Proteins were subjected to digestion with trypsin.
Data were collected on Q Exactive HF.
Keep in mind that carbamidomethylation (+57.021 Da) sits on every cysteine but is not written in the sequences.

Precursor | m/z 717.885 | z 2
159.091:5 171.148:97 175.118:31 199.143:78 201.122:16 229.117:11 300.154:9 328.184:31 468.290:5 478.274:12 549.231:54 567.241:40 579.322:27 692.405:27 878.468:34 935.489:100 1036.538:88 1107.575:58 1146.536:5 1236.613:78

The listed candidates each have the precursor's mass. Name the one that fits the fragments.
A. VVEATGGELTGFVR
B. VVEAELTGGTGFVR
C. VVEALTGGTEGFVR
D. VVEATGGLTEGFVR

Selected: A, VVEATGGELTGFVR.

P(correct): 99%
Interpreted peaks:
175.118	y1 +R
478.274	y4 +GFV
579.322	y5 +T
692.405	y6 +L
878.468	y8 +GE
935.489	y9 +G
1036.538	y10 +T
1107.575	y11 +A
1236.613	y12 +E
199.143	b2 +VV
328.184	b3 +E
171.148	a2
201.122	int. VE-CO
229.117	int. VE
300.154	int. VEA